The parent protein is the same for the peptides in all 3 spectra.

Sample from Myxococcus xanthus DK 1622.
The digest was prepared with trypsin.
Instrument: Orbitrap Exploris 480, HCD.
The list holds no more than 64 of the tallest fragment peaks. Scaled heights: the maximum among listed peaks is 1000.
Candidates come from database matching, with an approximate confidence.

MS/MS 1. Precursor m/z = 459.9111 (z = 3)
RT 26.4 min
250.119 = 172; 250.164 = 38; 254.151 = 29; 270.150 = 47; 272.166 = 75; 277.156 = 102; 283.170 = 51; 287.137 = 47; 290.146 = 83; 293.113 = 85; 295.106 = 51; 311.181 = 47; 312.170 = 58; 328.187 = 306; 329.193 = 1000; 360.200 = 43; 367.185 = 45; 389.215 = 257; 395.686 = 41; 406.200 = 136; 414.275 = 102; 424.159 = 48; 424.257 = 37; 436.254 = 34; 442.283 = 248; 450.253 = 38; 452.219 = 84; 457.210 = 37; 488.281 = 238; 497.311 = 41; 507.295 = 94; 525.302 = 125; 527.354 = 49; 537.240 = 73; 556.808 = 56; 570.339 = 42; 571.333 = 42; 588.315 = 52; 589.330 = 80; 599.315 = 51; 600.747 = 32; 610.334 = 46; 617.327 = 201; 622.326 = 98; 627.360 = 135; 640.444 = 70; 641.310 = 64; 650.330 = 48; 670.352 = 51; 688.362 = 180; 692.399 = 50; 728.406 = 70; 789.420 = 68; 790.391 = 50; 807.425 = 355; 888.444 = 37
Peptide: LYEMLTGQIPGR
Certainty: secure, 99%
Explained peaks:
  329.193 y3
  442.283 y4
  570.339 y5
  627.360 y6
  728.406 y7
  277.156 b2
  406.200 b3
  537.240 b4
  650.330 b5
  312.170 y3-NH3
  610.334 y6-NH3
  790.391 b7-H2O
  622.326 a5
  287.137 internal-TGQ
  424.159 internal-YEM

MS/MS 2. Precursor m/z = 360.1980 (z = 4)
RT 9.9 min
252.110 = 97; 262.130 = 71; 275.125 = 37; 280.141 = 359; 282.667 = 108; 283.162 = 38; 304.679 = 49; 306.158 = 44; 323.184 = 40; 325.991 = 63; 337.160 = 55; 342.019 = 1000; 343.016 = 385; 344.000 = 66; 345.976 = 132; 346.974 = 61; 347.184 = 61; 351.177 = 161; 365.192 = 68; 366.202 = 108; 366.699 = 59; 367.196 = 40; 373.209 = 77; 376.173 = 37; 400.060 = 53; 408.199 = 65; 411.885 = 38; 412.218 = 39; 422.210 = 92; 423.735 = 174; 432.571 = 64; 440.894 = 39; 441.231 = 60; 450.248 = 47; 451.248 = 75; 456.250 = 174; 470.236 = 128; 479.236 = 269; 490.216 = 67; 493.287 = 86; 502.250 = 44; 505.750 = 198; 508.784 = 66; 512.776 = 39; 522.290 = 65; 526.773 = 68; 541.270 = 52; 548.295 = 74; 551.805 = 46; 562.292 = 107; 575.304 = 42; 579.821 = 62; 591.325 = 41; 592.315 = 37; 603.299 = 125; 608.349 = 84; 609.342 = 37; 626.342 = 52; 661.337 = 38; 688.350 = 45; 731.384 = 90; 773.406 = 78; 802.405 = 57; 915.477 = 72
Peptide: AAHAAGLTHHNIKP
Certainty: secure, 99%
Explained peaks:
  608.349 y5
  304.679 y5²⁺
  373.209 y6²⁺
  423.735 y7²⁺
  508.784 y9²⁺
  579.821 y11²⁺
  432.571 y12³⁺
  456.250 y13³⁺
  280.141 b3
  351.177 b4
  422.210 b5
  479.236 b6
  592.315 b7
  347.184 b8²⁺
  541.270 b11²⁺
  591.325 y5-NH3
  262.130 b3-H2O
  323.184 a4
  337.160 internal-HAAG
  365.192 internal-HNI
  376.173 internal-THH
  490.216 internal-THHN
  493.287 internal-HNIK
  502.250 internal-HHNI

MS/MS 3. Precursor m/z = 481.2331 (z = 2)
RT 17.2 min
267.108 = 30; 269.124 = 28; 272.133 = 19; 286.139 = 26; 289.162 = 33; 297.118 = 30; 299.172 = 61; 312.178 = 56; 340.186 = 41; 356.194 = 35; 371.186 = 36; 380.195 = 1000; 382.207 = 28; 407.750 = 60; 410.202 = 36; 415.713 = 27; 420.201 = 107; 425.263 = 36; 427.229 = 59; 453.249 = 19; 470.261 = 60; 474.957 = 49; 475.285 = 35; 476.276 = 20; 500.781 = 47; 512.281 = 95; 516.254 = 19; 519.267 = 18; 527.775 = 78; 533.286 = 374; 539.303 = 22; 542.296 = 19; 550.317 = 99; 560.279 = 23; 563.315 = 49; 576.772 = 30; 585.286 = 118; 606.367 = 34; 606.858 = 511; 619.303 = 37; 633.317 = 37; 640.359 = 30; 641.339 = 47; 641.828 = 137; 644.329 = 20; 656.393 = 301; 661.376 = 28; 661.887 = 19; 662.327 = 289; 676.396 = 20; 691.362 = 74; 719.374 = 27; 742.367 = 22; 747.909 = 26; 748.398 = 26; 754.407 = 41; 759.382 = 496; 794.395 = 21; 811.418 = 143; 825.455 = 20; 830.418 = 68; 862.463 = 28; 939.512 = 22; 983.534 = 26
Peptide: MAPELMNR
Certainty: secure, 99%
Explained peaks:
  289.162 y2
  420.201 y3
  533.286 y4
  662.327 y5
  759.382 y6
  380.195 y6²⁺
  830.418 y7
  415.713 y7²⁺
  272.133 y2-NH3
  371.186 y6-H2O²⁺
  340.186 internal-PEL

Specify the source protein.
Serine-threonine protein kinase (MXAN_1088, Q1DDC5).

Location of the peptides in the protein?
AAHAAGLTHHNIKP (358-371), MAPELMNR (414-421), LYEMLTGQIPGR (439-450).

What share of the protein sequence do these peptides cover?
7%, that is 34 of 516 residues.